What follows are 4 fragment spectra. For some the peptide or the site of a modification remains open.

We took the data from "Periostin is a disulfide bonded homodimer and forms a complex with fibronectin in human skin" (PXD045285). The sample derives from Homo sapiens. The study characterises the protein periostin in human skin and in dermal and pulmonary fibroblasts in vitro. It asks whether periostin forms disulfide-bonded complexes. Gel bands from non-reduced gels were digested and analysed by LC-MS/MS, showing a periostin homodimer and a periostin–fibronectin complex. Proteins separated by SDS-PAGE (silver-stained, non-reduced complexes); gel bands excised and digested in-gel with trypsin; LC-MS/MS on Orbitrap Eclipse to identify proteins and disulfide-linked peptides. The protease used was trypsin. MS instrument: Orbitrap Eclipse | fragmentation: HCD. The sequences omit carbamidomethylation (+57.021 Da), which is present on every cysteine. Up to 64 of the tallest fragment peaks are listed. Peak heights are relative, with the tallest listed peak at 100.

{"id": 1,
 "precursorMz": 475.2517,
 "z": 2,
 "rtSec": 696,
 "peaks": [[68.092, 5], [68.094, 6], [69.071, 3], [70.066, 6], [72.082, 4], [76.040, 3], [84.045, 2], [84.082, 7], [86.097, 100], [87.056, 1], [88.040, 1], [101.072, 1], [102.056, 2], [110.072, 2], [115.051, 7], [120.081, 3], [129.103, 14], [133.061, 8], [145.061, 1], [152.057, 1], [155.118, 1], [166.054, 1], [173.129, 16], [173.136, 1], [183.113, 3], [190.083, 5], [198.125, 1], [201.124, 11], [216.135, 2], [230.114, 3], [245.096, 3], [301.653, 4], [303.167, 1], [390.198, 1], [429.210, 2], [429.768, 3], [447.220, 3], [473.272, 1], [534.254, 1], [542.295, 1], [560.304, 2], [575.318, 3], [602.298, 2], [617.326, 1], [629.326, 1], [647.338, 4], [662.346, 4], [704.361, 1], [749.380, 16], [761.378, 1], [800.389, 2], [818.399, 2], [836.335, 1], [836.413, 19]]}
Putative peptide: ISSSKGSLGGG - 0.99
Calculated monoisotopic mass: 948.4876 Da | Precursor mass error: +1.3 ppm | Intensity explained: 74%
Fragment ions:
86.097: imm L/I
836.413: y10
173.129: a2
749.380: y9
201.124: b2
133.061: y2
84.082: imm K-NH3
115.051: y2-H2O
190.083: y3
662.346: y8
647.338: b7
575.318: y7
76.040: y1
183.113: b2-H2O
447.220: y6
560.304: b6
216.135: internal-SK
429.210: y6-H2O
818.399: y10-H2O
629.326: b7-H2O
542.295: b6-H2O
198.125: internal-SK-H2O
390.198: y5
303.167: y4
145.061: internal-GS

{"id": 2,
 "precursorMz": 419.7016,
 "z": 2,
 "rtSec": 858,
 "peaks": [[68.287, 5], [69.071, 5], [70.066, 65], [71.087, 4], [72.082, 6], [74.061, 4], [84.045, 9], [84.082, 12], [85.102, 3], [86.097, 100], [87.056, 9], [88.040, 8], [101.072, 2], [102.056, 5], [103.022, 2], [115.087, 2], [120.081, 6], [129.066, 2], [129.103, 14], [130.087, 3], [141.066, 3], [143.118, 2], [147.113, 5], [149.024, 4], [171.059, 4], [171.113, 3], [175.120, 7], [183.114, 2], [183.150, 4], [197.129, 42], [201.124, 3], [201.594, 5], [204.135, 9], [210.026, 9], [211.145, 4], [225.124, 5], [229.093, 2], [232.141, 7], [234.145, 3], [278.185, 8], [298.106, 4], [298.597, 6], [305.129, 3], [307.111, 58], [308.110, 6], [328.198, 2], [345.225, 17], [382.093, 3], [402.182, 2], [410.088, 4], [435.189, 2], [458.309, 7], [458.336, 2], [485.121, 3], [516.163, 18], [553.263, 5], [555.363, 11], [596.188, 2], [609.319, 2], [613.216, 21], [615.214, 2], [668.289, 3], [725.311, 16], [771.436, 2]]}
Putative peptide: IGDTW(diox)SK - 0.75
Fragment ions:
86.097: imm L/I
725.311: y6
129.103: y1-H2O
84.082: imm K-NH3
88.040: imm D
147.113: y1
553.263: y4
74.061: imm T
171.113: b2
668.289: y5
234.145: y2
130.087: y1-NH3
143.118: a2
435.189: y3-NH3

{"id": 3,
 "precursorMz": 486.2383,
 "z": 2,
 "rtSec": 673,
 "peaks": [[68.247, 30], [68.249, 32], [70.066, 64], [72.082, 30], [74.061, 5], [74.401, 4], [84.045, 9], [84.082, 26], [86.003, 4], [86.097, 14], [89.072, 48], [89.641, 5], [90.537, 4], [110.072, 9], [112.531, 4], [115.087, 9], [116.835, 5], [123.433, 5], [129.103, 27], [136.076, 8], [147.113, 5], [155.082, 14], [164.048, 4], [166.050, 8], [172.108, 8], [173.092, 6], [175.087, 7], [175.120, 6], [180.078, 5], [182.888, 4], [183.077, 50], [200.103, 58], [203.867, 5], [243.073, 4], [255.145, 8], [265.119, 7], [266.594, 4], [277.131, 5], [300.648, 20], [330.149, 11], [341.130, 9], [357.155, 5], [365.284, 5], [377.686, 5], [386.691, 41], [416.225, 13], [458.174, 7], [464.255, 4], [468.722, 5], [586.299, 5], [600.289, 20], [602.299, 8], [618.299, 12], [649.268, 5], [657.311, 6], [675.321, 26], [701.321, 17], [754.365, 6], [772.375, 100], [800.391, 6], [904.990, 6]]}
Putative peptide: AQPGW(ox)GSPR - 0.75
Fragment ions:
772.375: y7
70.066: imm P
200.103: b2
183.077: b2-NH3
386.691: y7^2+
675.321: y6
300.648: y5-H2O^2+
600.289: y5-H2O
155.082: internal-PG
416.225: y4
618.299: y5
84.045: imm Q-NH3
255.145: y2-NH3
172.108: a2
657.311: y6-H2O
754.365: y7-H2O
175.120: y1
377.686: y7-H2O^2+
357.155: internal-PGW(ox)

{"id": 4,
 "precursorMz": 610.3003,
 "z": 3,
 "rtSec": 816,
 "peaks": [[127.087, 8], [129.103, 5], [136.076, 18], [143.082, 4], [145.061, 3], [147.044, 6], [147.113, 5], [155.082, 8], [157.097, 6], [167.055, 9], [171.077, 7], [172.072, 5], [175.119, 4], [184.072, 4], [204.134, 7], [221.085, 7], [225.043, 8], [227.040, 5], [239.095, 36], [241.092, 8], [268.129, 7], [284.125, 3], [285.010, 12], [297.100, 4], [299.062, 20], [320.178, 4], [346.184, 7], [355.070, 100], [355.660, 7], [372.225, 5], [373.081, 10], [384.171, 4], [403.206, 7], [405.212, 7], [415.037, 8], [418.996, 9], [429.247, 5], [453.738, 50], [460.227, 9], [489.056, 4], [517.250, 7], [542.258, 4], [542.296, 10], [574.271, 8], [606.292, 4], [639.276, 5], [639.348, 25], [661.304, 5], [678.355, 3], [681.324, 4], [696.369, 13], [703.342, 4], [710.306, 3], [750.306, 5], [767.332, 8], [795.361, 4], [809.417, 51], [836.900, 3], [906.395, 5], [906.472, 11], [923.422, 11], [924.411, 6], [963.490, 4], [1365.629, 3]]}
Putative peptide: VGPP(ox)GP(ox)SGNAGPP(ox)GPP(ox)GPAGK - 0.60; or VGP(ox)P(ox)GPSGNAGPP(ox)GPP(ox)GPAGK - 0.10
Too few site-determining ions to place the modification firmly.
Fragment ions, taking the likeliest candidate:
809.417: y9
453.738: y10^2+
639.348: y7
696.369: y8
906.472: y10
923.422: b11
542.296: y6
405.212: y9^2+
268.129: internal-GPP(ox)
204.134: y2
157.097: b2
129.103: a2
372.225: y4
147.113: y1
429.247: y5
906.395: b11-NH3
320.178: y7^2+
795.361: b9
963.490: y11
703.342: y16^2+
681.324: b8
606.292: b7-H2O
836.900: y19^2+
284.125: internal-P(ox)GP(ox)